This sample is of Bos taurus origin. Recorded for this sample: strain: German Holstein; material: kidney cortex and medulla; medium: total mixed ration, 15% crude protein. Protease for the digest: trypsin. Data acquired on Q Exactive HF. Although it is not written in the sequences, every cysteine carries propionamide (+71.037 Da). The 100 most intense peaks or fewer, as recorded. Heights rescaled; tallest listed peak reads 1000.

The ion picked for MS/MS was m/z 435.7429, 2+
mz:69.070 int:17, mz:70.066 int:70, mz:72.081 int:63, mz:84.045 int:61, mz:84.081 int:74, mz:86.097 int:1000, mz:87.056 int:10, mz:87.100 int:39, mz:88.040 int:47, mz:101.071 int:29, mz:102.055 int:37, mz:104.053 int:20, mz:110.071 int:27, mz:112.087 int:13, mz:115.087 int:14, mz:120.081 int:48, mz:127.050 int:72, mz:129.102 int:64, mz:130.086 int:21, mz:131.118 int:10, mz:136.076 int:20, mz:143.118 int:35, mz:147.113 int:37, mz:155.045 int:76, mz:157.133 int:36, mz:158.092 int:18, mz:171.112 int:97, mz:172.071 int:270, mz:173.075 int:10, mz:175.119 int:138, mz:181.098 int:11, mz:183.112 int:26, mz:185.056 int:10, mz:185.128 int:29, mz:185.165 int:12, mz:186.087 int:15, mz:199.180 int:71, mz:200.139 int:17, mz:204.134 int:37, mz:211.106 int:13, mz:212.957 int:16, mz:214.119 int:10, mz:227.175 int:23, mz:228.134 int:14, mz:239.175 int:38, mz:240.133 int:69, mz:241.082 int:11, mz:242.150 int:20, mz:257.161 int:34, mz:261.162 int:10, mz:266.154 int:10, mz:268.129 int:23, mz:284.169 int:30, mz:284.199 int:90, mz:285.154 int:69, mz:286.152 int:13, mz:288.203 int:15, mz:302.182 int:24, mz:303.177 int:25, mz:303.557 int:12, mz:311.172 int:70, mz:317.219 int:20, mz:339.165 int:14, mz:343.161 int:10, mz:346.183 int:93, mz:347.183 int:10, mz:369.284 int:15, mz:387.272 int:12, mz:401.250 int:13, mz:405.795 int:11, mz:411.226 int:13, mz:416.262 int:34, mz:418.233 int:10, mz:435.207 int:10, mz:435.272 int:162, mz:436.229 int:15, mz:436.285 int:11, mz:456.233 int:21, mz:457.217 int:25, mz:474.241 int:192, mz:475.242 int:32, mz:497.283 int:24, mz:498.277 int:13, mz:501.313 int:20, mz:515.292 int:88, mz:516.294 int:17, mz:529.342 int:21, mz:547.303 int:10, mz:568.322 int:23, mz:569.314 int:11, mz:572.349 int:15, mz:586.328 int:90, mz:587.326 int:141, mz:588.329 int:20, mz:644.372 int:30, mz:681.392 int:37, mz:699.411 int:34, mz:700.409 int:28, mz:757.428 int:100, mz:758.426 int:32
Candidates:
* VAGGPAVGSR, fairly high
* VAGGAPVGSR, very low
These differ by one swap of neighbours.
Mods: none | Formula: C36H63N13O12 | Mass error: -0.8 ppm | Intensity explained: 14% | Cleavages seen: 4 of 9 | Protein: phosphatidylinositol-3,5-bisphosphate 3-phosphatase (MTMR1, A0AAA9SLC8) | Residues: 34-43 | Species: Bos taurus | Observed mass: 869.471 Da
Ions assigned (first sequence): 70.07 P immonium, 72.08 V immonium, 112.09 R-NH3 immonium, 143.12 a2, 158.09 y1-NH3, 171.11 b2, 175.12 y1, 200.14 a3, 228.13 b3, 257.16 a4, 285.15 b4, 568.32 y6-H2O, 586.33 y6